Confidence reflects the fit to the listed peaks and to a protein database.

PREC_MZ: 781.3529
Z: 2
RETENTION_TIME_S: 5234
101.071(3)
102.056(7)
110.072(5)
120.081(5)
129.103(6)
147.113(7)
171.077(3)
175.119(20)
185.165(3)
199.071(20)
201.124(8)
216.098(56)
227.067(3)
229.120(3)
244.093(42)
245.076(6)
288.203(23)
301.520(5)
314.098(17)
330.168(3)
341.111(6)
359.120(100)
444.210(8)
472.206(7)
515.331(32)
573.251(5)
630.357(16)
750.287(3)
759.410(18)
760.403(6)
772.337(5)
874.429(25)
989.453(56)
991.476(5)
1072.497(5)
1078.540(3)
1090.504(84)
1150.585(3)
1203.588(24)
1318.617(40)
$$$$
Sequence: GE(+57.02)DLTDDEDGGIIR
Probability correct: 0.45
Alternatives: (+57.02)-GEDLTDDEDGGIIR (confidence 0.25)
Precursor neutral mass: 1560.691 Da
Explained peaks for the first candidate: b3 at 359.120; y10 at 1090.504; a2 at 216.098; y9 at 989.453; b2 at 244.093; y12 at 1318.617; y5 at 515.331; y8 at 874.429; y11 at 1203.588; y2 at 288.203; y1 at 175.119; y6 at 630.357; a4 at 444.210; internal-DL-CO at 201.124; E immonium at 102.056; b4 at 472.206; b3-H2O at 341.111; internal-DE at 245.076; b5 at 573.251; y10-H2O at 1072.497; internal-DL at 229.120; internal-DLT at 330.168; internal-DE-H2O at 227.067

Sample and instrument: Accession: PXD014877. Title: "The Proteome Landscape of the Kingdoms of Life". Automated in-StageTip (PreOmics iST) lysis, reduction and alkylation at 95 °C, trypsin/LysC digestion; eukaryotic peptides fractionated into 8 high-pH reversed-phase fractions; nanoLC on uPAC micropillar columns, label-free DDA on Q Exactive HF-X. Recorded for this sample: organism: Gallus gallus; fraction: high-pH fraction 7. Proteins were subjected to digestion with trypsin. Fragmentation | HCD.